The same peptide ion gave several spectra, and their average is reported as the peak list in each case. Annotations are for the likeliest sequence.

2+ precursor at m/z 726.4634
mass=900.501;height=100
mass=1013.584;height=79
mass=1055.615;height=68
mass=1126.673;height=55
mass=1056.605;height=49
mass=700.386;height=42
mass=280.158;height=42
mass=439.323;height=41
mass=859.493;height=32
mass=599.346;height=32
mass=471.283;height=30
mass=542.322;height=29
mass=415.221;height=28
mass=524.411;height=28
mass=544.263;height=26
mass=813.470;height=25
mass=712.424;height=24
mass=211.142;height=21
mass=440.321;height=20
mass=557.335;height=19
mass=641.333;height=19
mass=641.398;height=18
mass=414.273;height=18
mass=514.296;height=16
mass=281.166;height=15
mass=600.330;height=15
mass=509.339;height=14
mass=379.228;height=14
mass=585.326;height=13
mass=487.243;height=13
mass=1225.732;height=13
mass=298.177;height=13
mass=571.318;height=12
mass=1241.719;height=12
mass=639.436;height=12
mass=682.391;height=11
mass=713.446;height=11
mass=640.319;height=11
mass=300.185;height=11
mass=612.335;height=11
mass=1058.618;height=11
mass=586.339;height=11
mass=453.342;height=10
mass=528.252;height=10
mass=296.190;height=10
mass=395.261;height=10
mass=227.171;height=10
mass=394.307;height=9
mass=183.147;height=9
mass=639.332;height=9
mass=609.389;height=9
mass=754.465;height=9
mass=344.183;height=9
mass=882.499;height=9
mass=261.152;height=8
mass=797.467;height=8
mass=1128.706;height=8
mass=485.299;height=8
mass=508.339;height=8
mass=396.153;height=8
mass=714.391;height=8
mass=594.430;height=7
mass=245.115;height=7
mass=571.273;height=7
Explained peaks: [(414.27, "y4"), (485.30, "y5"), (599.35, "y6"), (700.39, "y7"), (813.47, "y8"), (900.50, "y9"), (1013.58, "y10"), (1126.67, "y11"), (1225.73, "y12"), (227.17, "b2"), (439.32, "b4"), (639.44, "b6"), (682.39, "y7-H2O"), (882.50, "y9-H2O"), (440.32, "b4 M+1")]
Assignment: LLVLLSLTNAGLPK
P(correct): 99%
Next best: nothing close
Molecular formula: C68H122N16O18
Monoisotopic mass: 1450.9123 Da
Backbone bonds with an ion: 9 of 13
Stretches of unproven order: G11-K14

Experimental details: The sample is from Zea mays. The peptide ions were fragmented by CID.